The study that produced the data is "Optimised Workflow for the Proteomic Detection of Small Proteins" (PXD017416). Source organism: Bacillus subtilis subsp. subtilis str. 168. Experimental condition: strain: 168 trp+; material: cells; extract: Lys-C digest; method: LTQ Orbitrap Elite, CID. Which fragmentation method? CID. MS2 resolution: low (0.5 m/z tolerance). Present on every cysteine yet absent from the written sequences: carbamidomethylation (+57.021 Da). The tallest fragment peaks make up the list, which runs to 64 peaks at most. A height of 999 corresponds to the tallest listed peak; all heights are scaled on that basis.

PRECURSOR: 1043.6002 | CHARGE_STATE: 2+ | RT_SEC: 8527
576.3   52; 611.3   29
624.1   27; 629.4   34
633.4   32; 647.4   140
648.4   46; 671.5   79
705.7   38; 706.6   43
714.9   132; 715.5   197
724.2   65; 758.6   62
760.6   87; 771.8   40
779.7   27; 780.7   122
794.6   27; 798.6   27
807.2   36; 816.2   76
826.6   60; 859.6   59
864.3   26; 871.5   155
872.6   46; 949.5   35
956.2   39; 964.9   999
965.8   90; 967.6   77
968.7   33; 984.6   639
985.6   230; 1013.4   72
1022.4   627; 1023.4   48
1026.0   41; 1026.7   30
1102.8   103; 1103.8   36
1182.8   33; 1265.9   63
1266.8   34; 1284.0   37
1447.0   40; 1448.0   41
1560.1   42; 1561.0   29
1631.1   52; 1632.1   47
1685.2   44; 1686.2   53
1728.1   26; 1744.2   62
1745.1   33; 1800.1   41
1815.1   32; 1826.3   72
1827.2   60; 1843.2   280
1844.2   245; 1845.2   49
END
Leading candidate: [+43.0058]-DIGRSVSLLPTTYIAIVPK
ID confidence: 50%
Other candidates: none
Assigned peaks:
671.5,b6
780.7,b14++
871.5,b8
872.6,b8 isotope
964.9,y18++
967.6,b9-NH3
968.7,b9-NH3 isotope
984.6,b9
985.6,b9 isotope
1102.8,y10
1103.8,y10 isotope
1182.8,b11
1265.9,b12-H2O
1447.0,b13
1448.0,b13 isotope
1560.1,b14
1561.0,b14 isotope
1631.1,b15
1632.1,b15 isotope
1744.2,b16
1745.1,b16 isotope
1826.3,b17-NH3
1827.2,b17-NH3 isotope
1843.2,b17
1844.2,b17 isotope